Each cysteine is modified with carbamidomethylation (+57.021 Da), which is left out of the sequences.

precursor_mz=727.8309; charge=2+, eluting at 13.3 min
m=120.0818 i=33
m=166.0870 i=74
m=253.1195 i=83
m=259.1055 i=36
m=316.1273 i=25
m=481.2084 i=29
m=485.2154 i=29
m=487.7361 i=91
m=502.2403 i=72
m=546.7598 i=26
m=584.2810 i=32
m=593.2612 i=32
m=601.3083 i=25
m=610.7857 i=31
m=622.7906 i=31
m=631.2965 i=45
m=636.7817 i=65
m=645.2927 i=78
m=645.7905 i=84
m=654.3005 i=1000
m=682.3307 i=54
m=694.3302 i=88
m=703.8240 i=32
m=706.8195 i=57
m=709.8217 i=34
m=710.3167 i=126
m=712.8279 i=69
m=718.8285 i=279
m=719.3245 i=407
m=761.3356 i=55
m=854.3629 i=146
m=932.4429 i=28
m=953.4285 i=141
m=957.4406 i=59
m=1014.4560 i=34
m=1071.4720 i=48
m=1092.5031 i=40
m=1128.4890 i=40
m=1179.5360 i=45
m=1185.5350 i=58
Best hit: GGGSSRVCGRGGGGSF 90%
PTMs: only the fixed ones
Chemical formula: C56H91N23O21S
Theoretical neutral mass: 1453.6481 Da
Precursor error: -0.6 ppm
Matched intensity: 59%
Backbone bonds with an ion: 7 of 15
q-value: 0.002
Protein match: Keratin, type I cytoskeletal 9 (KRT9, P35527)
Observed mass: 1453.647 Da
Peak annotations:
parent-NH3++: 719.32
parent-H2O++: 718.83
y9+: 854.36
y10+: 953.43
b10++: 487.74
y8+: 694.33
b15++ iso1: 645.79
y2+: 253.12
b15++: 645.29
y1+: 166.09
b6+: 502.24
b15-NH3++: 636.78
b10-NH3+: 957.44
b14-NH3+: 1185.54
b8+: 761.34
b12-NH3+: 1071.47
y12-NH3+: 1179.54
y11-NH3+: 1092.50
b13-NH3+: 1128.49
b4+: 259.11
b11-NH3+: 1014.46
imm(F): 120.08
b7-NH3+: 584.28
b14-NH3++: 593.26
y6+: 481.21
b6-NH3+: 485.22
y11-NH3++: 546.76
b7+: 601.31

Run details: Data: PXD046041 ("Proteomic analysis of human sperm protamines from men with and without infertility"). Sample from Homo sapiens. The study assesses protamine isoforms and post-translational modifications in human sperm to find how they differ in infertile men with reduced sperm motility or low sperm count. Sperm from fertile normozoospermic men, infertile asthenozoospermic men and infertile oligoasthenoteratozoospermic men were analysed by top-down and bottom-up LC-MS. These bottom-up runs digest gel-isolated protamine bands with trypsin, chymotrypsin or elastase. Recorded for this sample: material: sperm; extract: acid-extracted protamines, gel bands of protamine 1 and 2. Proteolysis: chymotrypsin. The experiment used Orbitrap Fusion Lumos as its mass spectrometer.